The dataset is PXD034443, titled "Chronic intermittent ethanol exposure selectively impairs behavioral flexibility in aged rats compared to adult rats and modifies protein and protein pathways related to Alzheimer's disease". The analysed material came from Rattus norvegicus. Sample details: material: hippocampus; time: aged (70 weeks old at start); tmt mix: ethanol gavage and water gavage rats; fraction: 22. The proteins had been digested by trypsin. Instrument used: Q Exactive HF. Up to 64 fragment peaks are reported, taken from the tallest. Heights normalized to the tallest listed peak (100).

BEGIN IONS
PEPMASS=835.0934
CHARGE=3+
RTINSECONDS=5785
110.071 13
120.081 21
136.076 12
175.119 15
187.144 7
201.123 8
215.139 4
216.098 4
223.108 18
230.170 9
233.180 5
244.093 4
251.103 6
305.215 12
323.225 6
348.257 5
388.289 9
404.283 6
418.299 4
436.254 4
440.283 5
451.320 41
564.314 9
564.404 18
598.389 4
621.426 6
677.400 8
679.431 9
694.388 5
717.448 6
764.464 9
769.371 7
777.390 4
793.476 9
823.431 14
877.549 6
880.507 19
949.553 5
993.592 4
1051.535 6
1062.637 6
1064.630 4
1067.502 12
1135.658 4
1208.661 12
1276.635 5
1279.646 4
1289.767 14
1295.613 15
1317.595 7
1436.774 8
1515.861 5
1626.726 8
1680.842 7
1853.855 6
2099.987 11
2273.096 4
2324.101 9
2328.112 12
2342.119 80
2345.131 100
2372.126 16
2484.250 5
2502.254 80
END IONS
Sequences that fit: {"(+304.21)-VFVGGLPPDIDEDEITASFR with a sodium ion in place of a proton (+21.982 Da) (unlocalised)": "about even, 40%", "another sequence or form": "about even, 60%"}
Observed mass: 2502.258 Da
What each peak is: F immonium = 120.08; y1 = 175.12; cleaved tag = 305.22; b1 = 404.28; y6 = 694.39; b5 = 764.46; y7 = 823.43; b6 = 877.55; y9 = 1067.50; b9 = 1208.66; y11 = 1295.61; b11 = 1436.77; y14 = 1626.73; b13 = 1680.84; y17 = 1853.86; y19 = 2099.99